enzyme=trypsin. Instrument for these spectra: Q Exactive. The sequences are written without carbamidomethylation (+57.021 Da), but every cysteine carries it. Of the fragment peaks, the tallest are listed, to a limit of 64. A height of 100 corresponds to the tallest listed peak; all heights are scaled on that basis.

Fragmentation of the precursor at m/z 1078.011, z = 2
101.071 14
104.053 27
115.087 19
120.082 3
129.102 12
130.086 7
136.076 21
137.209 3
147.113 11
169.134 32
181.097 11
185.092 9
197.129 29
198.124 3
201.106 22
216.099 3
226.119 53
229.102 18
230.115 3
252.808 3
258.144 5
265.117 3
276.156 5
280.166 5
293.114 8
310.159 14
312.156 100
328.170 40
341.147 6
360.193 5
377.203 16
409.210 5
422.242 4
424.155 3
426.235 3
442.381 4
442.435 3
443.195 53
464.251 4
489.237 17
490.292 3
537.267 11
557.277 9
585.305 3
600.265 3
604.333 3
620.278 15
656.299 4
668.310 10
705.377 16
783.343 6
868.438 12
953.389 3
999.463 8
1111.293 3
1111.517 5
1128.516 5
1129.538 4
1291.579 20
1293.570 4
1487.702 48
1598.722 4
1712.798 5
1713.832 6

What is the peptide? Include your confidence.
MPVDPQPVYEMYTNLTEK (99%)

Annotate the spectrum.
147.113 [y_1], 276.156 [y_2], 377.203 [y_3], 490.292 [y_4], 604.333 [y_5], 705.377 [y_6], 868.438 [y_7], 999.463 [y_8], 1128.516 [y_9], 1291.579 [y_10], 1487.702 [y_12], 1712.798 [y_14], 229.102 [b_2], 328.170 [b_3], 443.195 [b_4], 668.310 [b_6], 129.102 [y_1-H2O], 130.086 [y_1-NH3], 258.144 [y_2-H2O], 1111.517 [y_9-NH3], 1598.722 [y_13-NH3], 310.159 [b_3-H2O], 201.106 [a_2], 169.134 [internal PV-CO], 197.129 [internal PV], 198.124 [internal PQ-CO], 216.099 [internal TN], 226.119 [internal PQ], 265.117 [internal YT], 293.114 [internal YE], 312.156 [internal PVD], 341.147 [internal DPQ], 360.193 [internal PVY], 409.210 [internal PVDP], 422.242 [internal PQPV], 424.155 [internal YEM], 489.237 [internal PVYE], 537.267 [internal PVDPQ], 585.305 [internal PQPVY], 620.278 [internal PVYEM], 783.343 [internal PVYEMY], 101.071 [Imm-Q], 104.053 [Imm-M], 136.076 [Imm-Y]

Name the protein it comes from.
Outer membrane protein beta-barrel domain-containing protein (FUT82_05695, A0AAE6M798, Treponema phagedenis), residues 155 to 172.

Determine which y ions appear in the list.
y1, y2, y3, y4, y5, y6, y7, y8, y9, y10, y12 and y14.

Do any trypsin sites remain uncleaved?
Zero missed sites.